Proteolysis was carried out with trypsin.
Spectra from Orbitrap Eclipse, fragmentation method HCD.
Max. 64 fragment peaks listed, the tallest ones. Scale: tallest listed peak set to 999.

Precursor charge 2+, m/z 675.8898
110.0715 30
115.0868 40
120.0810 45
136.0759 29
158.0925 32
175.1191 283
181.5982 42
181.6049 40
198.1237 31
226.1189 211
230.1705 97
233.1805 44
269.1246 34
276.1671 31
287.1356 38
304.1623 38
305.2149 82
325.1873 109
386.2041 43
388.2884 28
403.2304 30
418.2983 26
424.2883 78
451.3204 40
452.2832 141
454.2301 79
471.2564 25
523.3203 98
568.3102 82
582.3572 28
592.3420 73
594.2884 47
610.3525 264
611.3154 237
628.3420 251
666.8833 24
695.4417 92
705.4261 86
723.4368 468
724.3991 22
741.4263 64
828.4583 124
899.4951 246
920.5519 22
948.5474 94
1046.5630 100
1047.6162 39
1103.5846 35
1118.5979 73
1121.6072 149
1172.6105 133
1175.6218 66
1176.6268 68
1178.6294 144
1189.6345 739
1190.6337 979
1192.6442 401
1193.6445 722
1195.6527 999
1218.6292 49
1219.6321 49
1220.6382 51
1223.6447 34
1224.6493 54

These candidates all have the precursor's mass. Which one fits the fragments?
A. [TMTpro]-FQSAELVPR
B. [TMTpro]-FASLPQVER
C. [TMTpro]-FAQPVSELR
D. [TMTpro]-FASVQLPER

B.

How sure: 0.99
Marked peaks: [(175.12, "y1"), (304.16, "y2"), (403.23, "y3"), (628.34, "y5"), (741.43, "y6"), (828.46, "y7"), (899.50, "y8"), (452.28, "b1"), (523.32, "b2"), (610.35, "b3"), (723.44, "b4"), (948.55, "b6"), (1047.62, "b7"), (158.09, "y1-NH3"), (287.14, "y2-NH3"), (386.20, "y3-NH3"), (611.32, "y5-NH3"), (724.40, "y6-NH3"), (592.34, "b3-H2O"), (705.43, "b4-H2O"), (424.29, "a1"), (582.36, "a3"), (695.44, "a4"), (920.55, "a6"), (666.88, "prec-H2O 2+"), (325.19, "internal PQV"), (454.23, "internal PQVE"), (120.08, "Imm-F"), (305.21, "tag ion")]